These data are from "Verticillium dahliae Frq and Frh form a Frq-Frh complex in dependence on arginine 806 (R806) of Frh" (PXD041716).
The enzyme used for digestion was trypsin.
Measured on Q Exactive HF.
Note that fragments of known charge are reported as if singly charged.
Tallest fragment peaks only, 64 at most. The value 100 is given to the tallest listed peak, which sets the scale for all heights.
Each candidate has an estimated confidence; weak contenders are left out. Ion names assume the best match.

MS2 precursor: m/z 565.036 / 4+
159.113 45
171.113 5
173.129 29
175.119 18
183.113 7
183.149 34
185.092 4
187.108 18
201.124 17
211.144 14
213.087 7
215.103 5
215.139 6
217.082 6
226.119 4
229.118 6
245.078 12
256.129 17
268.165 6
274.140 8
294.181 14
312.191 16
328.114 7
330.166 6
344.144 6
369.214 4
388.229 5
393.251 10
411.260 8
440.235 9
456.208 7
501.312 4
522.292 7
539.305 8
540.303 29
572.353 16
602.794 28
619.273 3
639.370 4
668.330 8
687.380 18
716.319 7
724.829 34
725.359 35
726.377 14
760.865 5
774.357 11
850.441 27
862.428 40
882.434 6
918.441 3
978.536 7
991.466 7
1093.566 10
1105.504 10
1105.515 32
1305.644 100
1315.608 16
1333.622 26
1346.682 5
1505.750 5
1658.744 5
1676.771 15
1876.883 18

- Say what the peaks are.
  175.12 -> y(1) +R; 440.24 -> y(3) +QH; 539.31 -> y(4) +V; 725.36 -> y(6) +GE; 862.43 -> y(7) +H; 991.47 -> y(8) +E; 1105.52 -> y(9) +N; 602.79 -> y(10)^2 +V; 1333.62 -> y(11) +E; 724.83 -> y(12)^2 +D; 774.36 -> y(13)^2 +V; 1676.77 -> y(14) +E; 1876.88 -> y(16) +TV; 171.11 -> b(2) +GL; 268.17 -> b(3) +P; 1315.61 -> y(11)-H2O; 716.32 -> y(12)-NH3^2; 1658.74 -> y(14)-H2O; 294.18 -> PIT-H2O internal; 312.19 -> PIT internal; 330.17 -> TVE internal; 344.14 -> EVD internal; 411.26 -> PITV internal; 540.30 -> PITVE internal; 639.37 -> PITVEV internal

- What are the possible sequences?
  - GLPITVEVDEVNEHGEVQHR, very strong